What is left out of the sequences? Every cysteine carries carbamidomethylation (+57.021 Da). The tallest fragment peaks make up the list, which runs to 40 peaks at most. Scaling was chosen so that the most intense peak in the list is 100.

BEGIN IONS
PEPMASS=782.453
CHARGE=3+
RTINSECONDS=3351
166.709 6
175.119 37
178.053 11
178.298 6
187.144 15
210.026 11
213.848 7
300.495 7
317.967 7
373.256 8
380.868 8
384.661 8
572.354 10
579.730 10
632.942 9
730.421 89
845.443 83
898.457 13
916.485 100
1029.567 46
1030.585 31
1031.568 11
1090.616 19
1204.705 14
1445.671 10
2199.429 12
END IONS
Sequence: TIKLFLGTSELLLADGTAQVVR [90%]
PTMs: none | Share of listed intensity explained: 69% | Protein: Mucin-5AC (LOC106587462, A0ABM3E1Z7) | Protein's organism: Salmo salar
Annotated peaks: y(1) +R at 175.119 | y(3) +VV at 373.256 | y(5) +AQ at 572.354 | y(7) +GT at 730.421 | y(8) +D at 845.443 | y(9) +A at 916.485 | y(10) +L at 1029.567 | b(10) at 1090.616 | a(2) at 187.144

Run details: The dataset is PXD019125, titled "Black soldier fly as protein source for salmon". The biological source of the sample is Salmo salar. Sample conditions: material: skin mucus; time: 7 weeks of feeding. Protease used: trypsin. The instrument in this experiment was Q Exactive; ions were fragmented by HCD.